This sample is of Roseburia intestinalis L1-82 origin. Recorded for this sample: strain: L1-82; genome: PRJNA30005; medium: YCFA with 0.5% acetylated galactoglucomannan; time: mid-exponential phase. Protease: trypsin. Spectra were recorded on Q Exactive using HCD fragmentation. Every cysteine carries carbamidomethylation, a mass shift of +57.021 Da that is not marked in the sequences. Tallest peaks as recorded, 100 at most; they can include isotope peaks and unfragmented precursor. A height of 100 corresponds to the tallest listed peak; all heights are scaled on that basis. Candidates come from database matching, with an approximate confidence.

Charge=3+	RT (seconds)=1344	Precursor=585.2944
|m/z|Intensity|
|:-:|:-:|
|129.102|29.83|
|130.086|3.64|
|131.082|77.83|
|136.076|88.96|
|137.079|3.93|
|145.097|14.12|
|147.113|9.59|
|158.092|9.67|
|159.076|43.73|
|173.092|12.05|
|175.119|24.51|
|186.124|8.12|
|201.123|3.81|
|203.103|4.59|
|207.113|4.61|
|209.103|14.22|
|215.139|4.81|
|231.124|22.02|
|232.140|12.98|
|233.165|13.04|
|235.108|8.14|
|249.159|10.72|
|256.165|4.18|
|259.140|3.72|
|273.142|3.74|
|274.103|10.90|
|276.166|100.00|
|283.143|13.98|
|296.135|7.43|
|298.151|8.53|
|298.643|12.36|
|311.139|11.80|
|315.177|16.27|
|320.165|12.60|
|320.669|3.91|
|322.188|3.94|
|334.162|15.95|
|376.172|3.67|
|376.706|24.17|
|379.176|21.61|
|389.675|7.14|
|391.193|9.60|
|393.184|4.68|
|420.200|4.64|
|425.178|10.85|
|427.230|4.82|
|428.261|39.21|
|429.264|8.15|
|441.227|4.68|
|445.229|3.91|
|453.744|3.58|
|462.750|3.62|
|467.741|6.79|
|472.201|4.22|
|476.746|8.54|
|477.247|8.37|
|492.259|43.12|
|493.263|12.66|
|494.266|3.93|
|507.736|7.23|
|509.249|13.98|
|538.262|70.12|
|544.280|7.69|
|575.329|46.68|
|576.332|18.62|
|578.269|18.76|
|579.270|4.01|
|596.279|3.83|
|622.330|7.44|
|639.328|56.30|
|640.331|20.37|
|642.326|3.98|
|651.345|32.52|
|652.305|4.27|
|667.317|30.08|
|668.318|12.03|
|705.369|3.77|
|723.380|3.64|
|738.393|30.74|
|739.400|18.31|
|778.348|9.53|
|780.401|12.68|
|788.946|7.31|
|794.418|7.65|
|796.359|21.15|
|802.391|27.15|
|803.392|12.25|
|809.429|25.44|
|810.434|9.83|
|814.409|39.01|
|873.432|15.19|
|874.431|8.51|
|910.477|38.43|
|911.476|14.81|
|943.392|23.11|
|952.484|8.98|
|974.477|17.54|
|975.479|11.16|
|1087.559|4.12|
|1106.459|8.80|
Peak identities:
131.08	a2
136.08	Imm-Y
137.08	Imm-Y isotope
158.09	y1-17
159.08	b2
175.12	y1
232.14	y2
274.10	b3
298.64	b6^2
315.18	y3-64
320.17	y5^2
320.67	y5^2 isotope
322.19	internal HAI
334.16	b7^2
379.18	y3
393.18	y6-17^2
428.26	y4-64
429.26	y4-64 isotope
441.23	b9^2
467.74	b10-18^2
476.75	b10^2
477.25	b10^2 isotope
492.26	y4
493.26	y4 isotope
494.27	y13^3
544.28	y9^2
575.33	y5-64
576.33	y5-64 isotope
578.27	b6-18
579.27	b6-18 isotope
596.28	b6
639.33	y5
640.33	y5 isotope
667.32	b7
668.32	b7 isotope
738.39	y6-64
739.40	y6-64 isotope
780.40	b8
802.39	y6
803.39	y6 isotope
809.43	y7-64
810.43	y7-64 isotope
873.43	y7
874.43	y7 isotope
910.48	y8-64
911.48	y8-64 isotope
952.48	b10
974.48	y8
975.48	y8 isotope
1087.56	y9
Best hit: SADGKHAITAYFIM(+15.99)GR - 0.99
Calculated monoisotopic mass: 1752.8617 Da; Stretches of unproven order: S1-A2, G4-H6
Probable co-eluting peptide: ASHEINSGM(+15.99)YIFDTR [z=3] - y2 276.17, b3 296.14, y3 391.19, b4 425.18, b5 538.26, y5 651.35, b6 652.31, b8 796.36, y6 814.41, b9 943.39, b10 1106.46